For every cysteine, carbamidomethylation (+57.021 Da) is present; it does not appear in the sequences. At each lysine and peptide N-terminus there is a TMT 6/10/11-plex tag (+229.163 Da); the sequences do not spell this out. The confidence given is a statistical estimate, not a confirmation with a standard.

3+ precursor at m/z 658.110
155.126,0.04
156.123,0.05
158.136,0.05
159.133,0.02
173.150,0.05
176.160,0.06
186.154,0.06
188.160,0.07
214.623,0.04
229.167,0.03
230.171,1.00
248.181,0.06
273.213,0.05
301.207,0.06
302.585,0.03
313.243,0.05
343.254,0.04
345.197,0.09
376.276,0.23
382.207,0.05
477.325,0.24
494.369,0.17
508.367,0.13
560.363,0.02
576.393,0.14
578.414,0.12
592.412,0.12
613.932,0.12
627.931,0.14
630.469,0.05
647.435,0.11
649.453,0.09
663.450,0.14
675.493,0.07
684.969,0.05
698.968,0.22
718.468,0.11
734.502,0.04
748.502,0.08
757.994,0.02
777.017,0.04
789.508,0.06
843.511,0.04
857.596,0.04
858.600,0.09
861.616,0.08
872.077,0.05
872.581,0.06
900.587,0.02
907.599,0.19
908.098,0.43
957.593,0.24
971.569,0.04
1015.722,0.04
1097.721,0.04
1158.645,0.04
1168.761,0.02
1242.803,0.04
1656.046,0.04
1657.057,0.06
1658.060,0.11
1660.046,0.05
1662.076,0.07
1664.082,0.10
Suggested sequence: AKKPAAAAVTK
How sure: high, 99%
Matched intensity: 52%; Protein: Histone H1.2 (H1-2, P15864); Residues: 158-168; Protein's organism: Mus musculus; Precursor neutral mass: 1971.308 Da; Stretches of unproven order: P4-A5
Peak labels: y1 (376.28) | y2 (477.33) | y3 (576.39) | y4 (647.44) | y5 (718.47) | y6 (789.51) | y8 (957.59) | b1 (301.21) | b3 (1015.72) | b3++ (508.37) | b5++ (592.41) | b6++ (627.93) | b7++ (663.45) | b8++ (698.97) | b9++ (748.50) | y7-NH3 (843.51) | a1 (273.21) | a2 (630.47) | int. PAAAA (382.21) | intact tag (230.17)

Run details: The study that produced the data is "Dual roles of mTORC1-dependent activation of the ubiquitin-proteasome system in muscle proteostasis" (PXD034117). Sampled organism(s): Mus musculus. Conditions of this sample: material: skeletal muscle. The proteins were cleaved with trypsin. Instrument for these spectra: Q Exactive HF.